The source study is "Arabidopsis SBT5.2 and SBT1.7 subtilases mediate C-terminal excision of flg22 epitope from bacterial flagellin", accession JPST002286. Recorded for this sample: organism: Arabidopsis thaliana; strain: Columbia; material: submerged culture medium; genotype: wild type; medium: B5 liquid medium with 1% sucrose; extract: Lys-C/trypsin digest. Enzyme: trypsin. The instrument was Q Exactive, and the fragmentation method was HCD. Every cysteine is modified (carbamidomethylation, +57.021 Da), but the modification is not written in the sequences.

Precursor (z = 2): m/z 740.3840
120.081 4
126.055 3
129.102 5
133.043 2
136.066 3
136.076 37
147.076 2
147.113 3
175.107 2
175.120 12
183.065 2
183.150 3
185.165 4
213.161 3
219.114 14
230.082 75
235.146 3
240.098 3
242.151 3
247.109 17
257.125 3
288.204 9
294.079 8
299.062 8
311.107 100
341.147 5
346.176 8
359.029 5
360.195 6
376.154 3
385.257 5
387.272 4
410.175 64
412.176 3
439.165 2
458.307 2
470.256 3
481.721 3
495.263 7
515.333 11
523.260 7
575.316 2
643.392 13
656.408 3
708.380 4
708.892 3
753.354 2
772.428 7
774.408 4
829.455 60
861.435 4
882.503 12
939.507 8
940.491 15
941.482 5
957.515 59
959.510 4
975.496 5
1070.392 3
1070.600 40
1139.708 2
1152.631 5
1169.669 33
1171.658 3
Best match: YM[Oxidation]VIQGEQGAVIR
Chance of being right: 0.99
Competing matches: none
Chemical formula: C64H106N18O20S
Precursor error: -1.1 ppm
Intensity explained: 71%
Backbone bonds with an ion: 11 of 12
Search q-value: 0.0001
Order not fixed by the main ion series: Y1-M2
Assigned peaks:
120.081 4 n/a
126.055 3 n/a
129.102 5 n/a
133.043 2 n/a
136.066 3 n/a
136.076 37 imm(Y)
147.076 2 n/a
147.113 3 n/a
175.107 2 n/a
175.120 12 y1
183.065 2 n/a
183.150 3 n/a
185.165 4 int. VI-CO
213.161 3 int. VI
219.114 14 n/a
230.082 75 n/a
235.146 3 n/a
240.098 3 n/a
242.151 3 int. IQ
247.109 17 b2-CH4SO
257.125 3 int. QGA
288.204 9 y2
294.079 8 n/a
299.062 8 n/a
311.107 100 b2
341.147 5 n/a
346.176 8 b3-CH4SO
359.029 5 n/a
360.195 6 int. M[Oxidation]VI
376.154 3 n/a
385.257 5 n/a
387.272 4 y3
410.175 64 b3
412.176 3 n/a
439.165 2 n/a
458.307 2 y4
470.256 3 y9-H2O 2+
481.721 3 n/a
495.263 7 a4
515.333 11 y5
523.260 7 b4
575.316 2 n/a
643.392 13 y6
656.408 3 n/a
708.380 4 n/a
708.892 3 n/a
753.354 2 n/a
772.428 7 y7
774.408 4 n/a
829.455 60 y8
861.435 4 n/a
882.503 12 n/a
939.507 8 y9-H2O
940.491 15 y9-NH3
941.482 5 n/a
957.515 59 y9
959.510 4 n/a
975.496 5 n/a
1070.392 3 n/a
1070.600 40 y10
1139.708 2 n/a
1152.631 5 y11-NH3
1169.669 33 y11
1171.658 3 n/a